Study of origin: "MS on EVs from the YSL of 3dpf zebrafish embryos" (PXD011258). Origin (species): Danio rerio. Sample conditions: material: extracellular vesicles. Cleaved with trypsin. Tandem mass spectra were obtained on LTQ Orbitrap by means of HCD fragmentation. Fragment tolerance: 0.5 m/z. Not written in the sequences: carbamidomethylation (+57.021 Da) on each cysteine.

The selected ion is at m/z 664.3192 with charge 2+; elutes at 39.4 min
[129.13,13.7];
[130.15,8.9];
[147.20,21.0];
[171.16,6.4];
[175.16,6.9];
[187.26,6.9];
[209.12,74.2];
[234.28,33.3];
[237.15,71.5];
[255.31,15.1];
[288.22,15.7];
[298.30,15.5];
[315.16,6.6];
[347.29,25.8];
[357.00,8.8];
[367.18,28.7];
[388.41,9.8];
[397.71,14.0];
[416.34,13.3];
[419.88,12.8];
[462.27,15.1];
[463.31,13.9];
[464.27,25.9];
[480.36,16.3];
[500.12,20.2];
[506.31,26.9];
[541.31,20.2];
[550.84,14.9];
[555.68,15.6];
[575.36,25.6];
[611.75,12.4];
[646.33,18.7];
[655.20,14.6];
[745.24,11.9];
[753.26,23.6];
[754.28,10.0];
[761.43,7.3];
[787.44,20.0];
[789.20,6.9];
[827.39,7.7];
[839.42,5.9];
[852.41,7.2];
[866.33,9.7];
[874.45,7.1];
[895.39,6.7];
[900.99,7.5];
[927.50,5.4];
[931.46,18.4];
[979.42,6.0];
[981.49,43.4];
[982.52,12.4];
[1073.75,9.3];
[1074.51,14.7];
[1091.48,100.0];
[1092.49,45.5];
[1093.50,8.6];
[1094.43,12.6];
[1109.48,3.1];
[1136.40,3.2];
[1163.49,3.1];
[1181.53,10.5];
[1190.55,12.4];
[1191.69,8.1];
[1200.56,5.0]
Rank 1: HVCGSPDIDLSK
Confidence: confident, 99%
Other candidates: nothing close
Mods: only the fixed ones
Chemical formula: C55H90N16O20S
Intensity explained: 60%
Cleavages seen: 10 of 11
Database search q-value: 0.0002
Taxon: Danio rerio
Neutral mass: 1326.624 Da
Stretches of unproven order: P6-D7
Assigned peaks:
[129.13,13.7] <y1-H2O+>;
[130.15,8.9] <?>;
[147.20,21.0] <y1+>;
[171.16,6.4] <?>;
[175.16,6.9] <?>;
[187.26,6.9] <?>;
[209.12,74.2] <a2+>;
[234.28,33.3] <y2+>;
[237.15,71.5] <b2+>;
[255.31,15.1] <?>;
[288.22,15.7] <?>;
[298.30,15.5] <?>;
[315.16,6.6] <?>;
[347.29,25.8] <y3+>;
[357.00,8.8] <?>;
[367.18,28.7] <?>;
[388.41,9.8] <?>;
[397.71,14.0] <?>;
[416.34,13.3] <?>;
[419.88,12.8] <?>;
[462.27,15.1] <y4+>;
[463.31,13.9] <?>;
[464.27,25.9] <?>;
[480.36,16.3] <?>;
[500.12,20.2] <?>;
[506.31,26.9] <?>;
[541.31,20.2] <b5+>;
[550.84,14.9] <?>;
[555.68,15.6] <?>;
[575.36,25.6] <y5+>;
[611.75,12.4] <?>;
[646.33,18.7] <?>;
[655.20,14.6] <prec-H2O++>;
[745.24,11.9] <?>;
[753.26,23.6] <b7+>;
[754.28,10.0] <b7+ 13C>;
[761.43,7.3] <?>;
[787.44,20.0] <y7+>;
[789.20,6.9] <?>;
[827.39,7.7] <?>;
[839.42,5.9] <?>;
[852.41,7.2] <?>;
[866.33,9.7] <b8+>;
[874.45,7.1] <y8+>;
[895.39,6.7] <?>;
[900.99,7.5] <?>;
[927.50,5.4] <?>;
[931.46,18.4] <y9+>;
[979.42,6.0] <?>;
[981.49,43.4] <b9+>;
[982.52,12.4] <b9+ 13C>;
[1073.75,9.3] <?>;
[1074.51,14.7] <y10-NH3+>;
[1091.48,100.0] <y10+>;
[1092.49,45.5] <y10+ 13C>;
[1093.50,8.6] <?>;
[1094.43,12.6] <b10+>;
[1109.48,3.1] <?>;
[1136.40,3.2] <?>;
[1163.49,3.1] <b11-H2O+>;
[1181.53,10.5] <b11+>;
[1190.55,12.4] <y11+>;
[1191.69,8.1] <y11+ 13C>;
[1200.56,5.0] <?>